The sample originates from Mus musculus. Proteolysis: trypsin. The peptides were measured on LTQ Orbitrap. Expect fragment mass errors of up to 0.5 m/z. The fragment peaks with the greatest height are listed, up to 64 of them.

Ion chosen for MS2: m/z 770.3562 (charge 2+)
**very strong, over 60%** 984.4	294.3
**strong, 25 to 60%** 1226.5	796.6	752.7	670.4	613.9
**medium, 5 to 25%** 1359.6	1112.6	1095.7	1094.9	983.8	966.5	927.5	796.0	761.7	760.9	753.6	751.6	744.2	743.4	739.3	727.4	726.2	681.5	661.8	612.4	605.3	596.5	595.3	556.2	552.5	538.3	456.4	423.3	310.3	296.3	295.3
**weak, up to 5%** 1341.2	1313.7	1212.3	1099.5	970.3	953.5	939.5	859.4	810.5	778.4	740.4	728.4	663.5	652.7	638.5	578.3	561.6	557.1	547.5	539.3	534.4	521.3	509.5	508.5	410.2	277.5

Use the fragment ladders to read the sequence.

For the precursor at m/z 770.3562 in charge state 2+, the neutral mass is 1538.698 Da.

y series, C-terminal end first, starting from the mass of water plus a proton (19.018):
y2 310.3: +291.3 = possibly C(+57.02) + M, or K/Q + Y
y3 423.3: +113.0 = L/I
y4 552.5: +129.2 = E
y5 681.5: +129.0 = E
y6 796.6: +115.1 = D
y7 927.5: +130.9 = M
y8 984.4: +56.9 = G
y9 1112.6: +128.2 = K/Q
y10 1226.5: +113.9 = N
From the final y ion to the whole peptide (MH+): 313.2 = unidentified residues

b series | from N-terminus | start H+ (1.007):
b? 556.2: +555.2 = unidentified residues
b? 859.4: +303.2 = possibly F + R, or M(+15.99) + R
b? 1359.6: +500.2 = unidentified residues
Delta mass, final b ion to full peptide (MH+ minus water): 162.1 = unidentified residues

The complement of y 310.3 lies 129.2 from b 1359.6: E

Together the steps give <313.2>N(K/Q)GMDEELE<162.1>, with each open stretch written as its mass. L is written for L/I.

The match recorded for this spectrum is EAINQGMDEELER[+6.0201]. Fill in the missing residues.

EAI weighs 313.164, for the gap of 313.2.
R[+6.0201] weighs 162.121, for the gap of 162.1.
Its calculated mass is 1538.698 Da, and the precursor gives 1538.698.

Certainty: very high
Matched peaks: 310.3 [y2], 410.2 [b4-18], 423.3 [y3], 534.4 [y4-18], 538.3 [b5-18], 552.5 [y4], 556.2 [b5], 595.3 [b6-18], 613.9 [y10^2], 663.5 [y5-18], 670.4 [y11^2], 681.5 [y5], 727.4 [b7-17], 728.4 [b7-17 13C], 778.4 [y6-18], 796.6 [y6], 859.4 [b8], 927.5 [y7], 966.5 [y8-18], 984.4 [y8], 1099.5 [b10-18], 1112.6 [y9], 1226.5 [y10], 1359.6 [b12]